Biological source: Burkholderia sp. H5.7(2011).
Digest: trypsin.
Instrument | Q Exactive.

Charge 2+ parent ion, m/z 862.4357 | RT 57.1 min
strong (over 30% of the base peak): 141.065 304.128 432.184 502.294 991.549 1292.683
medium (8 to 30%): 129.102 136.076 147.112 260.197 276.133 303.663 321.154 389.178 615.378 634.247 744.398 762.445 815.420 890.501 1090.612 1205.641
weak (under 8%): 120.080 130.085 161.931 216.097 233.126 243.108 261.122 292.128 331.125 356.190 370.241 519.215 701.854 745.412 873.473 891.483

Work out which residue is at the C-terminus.
Lysine, i.e. K.

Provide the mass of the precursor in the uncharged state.
It is 1722.857 Da, since (m/z − 1.00728) × 2 gives that value.

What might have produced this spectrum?
(+43.01)-PYQSDVTQFLNQLK
Match confidence: probable

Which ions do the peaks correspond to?
147.112 y1
260.197 y2
502.294 y4
615.378 y5
762.445 y6
890.501 y7
991.549 y8
1090.612 y9
1205.641 y10
1292.683 y11
141.065 b1
304.128 b2
432.184 b3
519.215 b4
634.247 b5
129.102 y1-H2O
130.085 y1-NH3
370.241 y3-H2O
745.412 y6-NH3
873.473 y7-NH3
701.854 y12-H2O^2
276.133 a2
216.097 QS internal
243.108 NQ internal
292.128 YQ internal
331.125 QSD internal
356.190 LNQ internal
120.080 immonium F
136.076 immonium Y

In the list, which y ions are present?
y1, y2, y4, y5, y6, y7, y8, y9, y10 and y11.

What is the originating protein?
DUF3460 domain-containing protein (C5615_31520, A0A2S8IAP6, Burkholderia cepacia), residues 2 to 15; the same sequence is also encoded elsewhere (other genes: 7).

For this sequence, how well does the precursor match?
Computed m/z 862.4361, giving -0.5 ppm error.